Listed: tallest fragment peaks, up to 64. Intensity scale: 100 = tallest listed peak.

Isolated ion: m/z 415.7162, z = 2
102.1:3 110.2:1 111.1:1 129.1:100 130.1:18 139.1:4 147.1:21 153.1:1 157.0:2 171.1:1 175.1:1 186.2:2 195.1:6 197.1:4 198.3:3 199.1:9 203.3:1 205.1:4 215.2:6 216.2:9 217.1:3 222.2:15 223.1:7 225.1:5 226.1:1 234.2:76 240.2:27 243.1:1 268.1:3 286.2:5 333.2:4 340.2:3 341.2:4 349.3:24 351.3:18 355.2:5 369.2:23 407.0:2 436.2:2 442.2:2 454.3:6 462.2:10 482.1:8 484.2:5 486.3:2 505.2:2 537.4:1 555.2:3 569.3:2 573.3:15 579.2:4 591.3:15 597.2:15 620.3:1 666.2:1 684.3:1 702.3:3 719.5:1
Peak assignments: y1 at 147.1, y2 at 234.2, y3 at 349.3, y4 at 462.2, y5 at 591.3, b2 at 240.2, b3 at 369.2, b4 at 482.1, b5 at 597.2, y1-H2O at 129.1, y2-H2O at 216.2, y5-H2O at 573.3, b2-H2O at 222.2, b3-H2O at 351.3, b5-H2O at 579.2, a3 at 341.2, a4 at 454.3
Peptide: (pyro)-QKELDSK [99%]
Mods: cyclisation to pyroglutamate on the N-terminus; Mass error: -0.4 ppm; Matched intensity: 74%; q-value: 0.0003; Neutral mass: 829.418 Da; Residues whose order the peaks leave open: Q1-K2

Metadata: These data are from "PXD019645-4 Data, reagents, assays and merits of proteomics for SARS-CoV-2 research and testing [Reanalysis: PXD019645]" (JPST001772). Digestion protease: trypsin. What were the spectra measured on? Orbitrap Fusion Lumos. Fragments were measured at unit resolution, so match them within 0.5 m/z.